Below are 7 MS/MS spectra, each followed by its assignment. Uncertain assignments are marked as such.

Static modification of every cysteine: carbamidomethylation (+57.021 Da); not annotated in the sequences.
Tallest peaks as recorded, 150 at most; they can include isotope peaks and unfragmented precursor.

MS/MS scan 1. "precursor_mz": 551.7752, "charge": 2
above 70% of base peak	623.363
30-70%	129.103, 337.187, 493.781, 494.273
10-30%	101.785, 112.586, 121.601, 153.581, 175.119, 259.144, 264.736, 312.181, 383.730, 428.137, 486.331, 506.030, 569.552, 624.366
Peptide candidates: no confident match

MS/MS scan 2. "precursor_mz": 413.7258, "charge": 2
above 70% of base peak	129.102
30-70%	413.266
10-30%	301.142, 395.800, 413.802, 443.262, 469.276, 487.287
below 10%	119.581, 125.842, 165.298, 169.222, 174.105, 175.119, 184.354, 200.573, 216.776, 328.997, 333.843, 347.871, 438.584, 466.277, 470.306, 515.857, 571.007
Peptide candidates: no peptide assigned

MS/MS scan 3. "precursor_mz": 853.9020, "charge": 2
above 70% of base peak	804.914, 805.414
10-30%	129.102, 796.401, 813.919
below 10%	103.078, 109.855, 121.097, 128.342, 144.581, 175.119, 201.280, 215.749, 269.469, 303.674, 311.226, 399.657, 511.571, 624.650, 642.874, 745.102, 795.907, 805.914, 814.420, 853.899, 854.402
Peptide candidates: no peptide assigned

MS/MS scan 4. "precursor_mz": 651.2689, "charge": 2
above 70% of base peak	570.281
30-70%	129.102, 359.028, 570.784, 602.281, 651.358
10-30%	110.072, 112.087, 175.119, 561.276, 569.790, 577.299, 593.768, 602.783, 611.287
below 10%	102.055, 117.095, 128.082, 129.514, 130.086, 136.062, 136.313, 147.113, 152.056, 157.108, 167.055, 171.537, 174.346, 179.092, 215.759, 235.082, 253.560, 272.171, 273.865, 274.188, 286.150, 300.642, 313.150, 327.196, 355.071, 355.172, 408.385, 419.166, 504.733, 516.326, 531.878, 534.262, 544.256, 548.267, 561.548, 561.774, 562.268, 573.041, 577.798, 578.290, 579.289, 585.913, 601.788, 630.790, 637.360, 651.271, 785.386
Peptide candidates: none found

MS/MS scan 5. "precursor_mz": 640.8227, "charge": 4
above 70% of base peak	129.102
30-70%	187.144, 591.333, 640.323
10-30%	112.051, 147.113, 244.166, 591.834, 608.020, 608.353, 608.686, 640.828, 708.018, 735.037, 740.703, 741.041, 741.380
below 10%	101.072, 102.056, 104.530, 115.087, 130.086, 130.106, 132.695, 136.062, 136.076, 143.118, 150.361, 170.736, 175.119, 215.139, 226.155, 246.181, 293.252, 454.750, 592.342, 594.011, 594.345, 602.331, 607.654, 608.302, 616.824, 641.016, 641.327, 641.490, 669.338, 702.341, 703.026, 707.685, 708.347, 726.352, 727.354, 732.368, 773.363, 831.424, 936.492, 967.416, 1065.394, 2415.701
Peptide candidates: unknown

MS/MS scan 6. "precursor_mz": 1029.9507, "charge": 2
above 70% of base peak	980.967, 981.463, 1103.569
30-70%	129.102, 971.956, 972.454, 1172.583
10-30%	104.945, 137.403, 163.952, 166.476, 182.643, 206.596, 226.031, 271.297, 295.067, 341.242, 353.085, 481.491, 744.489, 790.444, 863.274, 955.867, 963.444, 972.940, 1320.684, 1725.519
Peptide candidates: no reliable match

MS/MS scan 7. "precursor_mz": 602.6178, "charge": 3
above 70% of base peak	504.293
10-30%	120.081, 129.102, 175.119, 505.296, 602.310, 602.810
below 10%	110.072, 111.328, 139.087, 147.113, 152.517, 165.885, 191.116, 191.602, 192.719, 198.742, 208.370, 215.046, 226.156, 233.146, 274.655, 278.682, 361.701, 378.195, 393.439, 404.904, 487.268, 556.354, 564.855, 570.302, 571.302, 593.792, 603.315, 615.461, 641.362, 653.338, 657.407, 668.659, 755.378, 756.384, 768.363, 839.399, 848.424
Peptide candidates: not identified

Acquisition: Organism: Homo sapiens. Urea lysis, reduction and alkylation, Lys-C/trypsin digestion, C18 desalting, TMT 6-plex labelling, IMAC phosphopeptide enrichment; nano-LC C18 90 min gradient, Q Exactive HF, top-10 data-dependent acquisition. Spectra were acquired on Q Exactive HF.